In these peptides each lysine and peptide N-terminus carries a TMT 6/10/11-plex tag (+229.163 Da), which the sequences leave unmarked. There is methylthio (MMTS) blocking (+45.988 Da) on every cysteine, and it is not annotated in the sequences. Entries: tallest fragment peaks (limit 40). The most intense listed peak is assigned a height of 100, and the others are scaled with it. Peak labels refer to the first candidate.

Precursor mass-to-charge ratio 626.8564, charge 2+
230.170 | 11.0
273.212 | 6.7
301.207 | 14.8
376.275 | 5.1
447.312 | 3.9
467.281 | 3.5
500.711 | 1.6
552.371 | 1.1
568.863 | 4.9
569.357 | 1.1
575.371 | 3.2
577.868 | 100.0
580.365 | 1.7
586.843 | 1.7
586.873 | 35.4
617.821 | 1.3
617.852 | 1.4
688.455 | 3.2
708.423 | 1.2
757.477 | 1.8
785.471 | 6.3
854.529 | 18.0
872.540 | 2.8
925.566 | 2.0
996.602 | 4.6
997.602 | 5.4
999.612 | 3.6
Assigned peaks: 376.275 [y1], 447.312 [y2], 575.371 [y3], 688.455 [y4], 301.207 [b1], 757.477 [y5-H3PO4], 854.529 [y6-H3PO4], 467.281 [b3-H3PO4], 580.365 [b4-H3PO4], 708.423 [b5-H3PO4], 273.212 [a1], 577.868 [parent-H3PO4^2], 617.852 [parent-H2O^2], 230.170 [tag ion]
Call: APS[Phospho]IQAK
Est. probability: 50%
Not ruled out: APS[Phospho]LQAK [50%]
Mass alone cannot separate the I and L versions.
Precursor neutral mass: 1251.698 Da

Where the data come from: The sample is from Mus musculus. Digested with trypsin. Acquired on Orbitrap Fusion Lumos.